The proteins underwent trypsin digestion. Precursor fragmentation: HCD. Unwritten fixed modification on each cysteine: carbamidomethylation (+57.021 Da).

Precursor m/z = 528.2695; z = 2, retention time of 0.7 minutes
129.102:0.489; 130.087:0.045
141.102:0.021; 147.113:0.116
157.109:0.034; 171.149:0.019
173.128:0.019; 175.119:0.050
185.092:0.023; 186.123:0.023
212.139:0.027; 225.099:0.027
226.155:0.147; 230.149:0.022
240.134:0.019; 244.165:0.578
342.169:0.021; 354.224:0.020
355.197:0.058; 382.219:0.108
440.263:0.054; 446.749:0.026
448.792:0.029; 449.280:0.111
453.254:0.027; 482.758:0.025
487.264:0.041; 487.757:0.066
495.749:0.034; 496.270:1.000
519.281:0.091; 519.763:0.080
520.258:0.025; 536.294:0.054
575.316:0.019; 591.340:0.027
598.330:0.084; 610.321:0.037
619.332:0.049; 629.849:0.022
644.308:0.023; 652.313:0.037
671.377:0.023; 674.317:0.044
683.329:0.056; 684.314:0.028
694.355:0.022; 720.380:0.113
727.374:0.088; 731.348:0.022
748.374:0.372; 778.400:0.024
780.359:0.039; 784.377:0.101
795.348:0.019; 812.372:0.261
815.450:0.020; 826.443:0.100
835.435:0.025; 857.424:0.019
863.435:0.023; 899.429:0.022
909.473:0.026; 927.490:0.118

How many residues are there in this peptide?
Number of residues: 10.

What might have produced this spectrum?
1. RGPAPGM(+15.99)EPK [99%]

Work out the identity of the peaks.
y1-H2O at 129.102; y1-NH3 at 130.087; y1 at 147.113; y2-H2O at 226.155; y2 at 244.165; b7++ at 342.169; a4 at 354.224; y3-H2O at 355.197; b4 at 382.219; prec-CH4SO++ at 496.270; b6 at 536.294; y6-CH4SO at 610.321; b7-CH4SO at 619.332; y6 at 674.317; b7 at 683.329; b8-CH4SO at 748.374; a8 at 784.377; b8-NH3 at 795.348; b8 at 812.372; y9-CH4SO at 835.435; y9 at 899.429

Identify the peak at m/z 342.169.
The peak at m/z 342.169 comes from b7++, that is, the first 7 residues (RGPAPGM), charge 2+.

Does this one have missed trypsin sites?
1 found, after R1.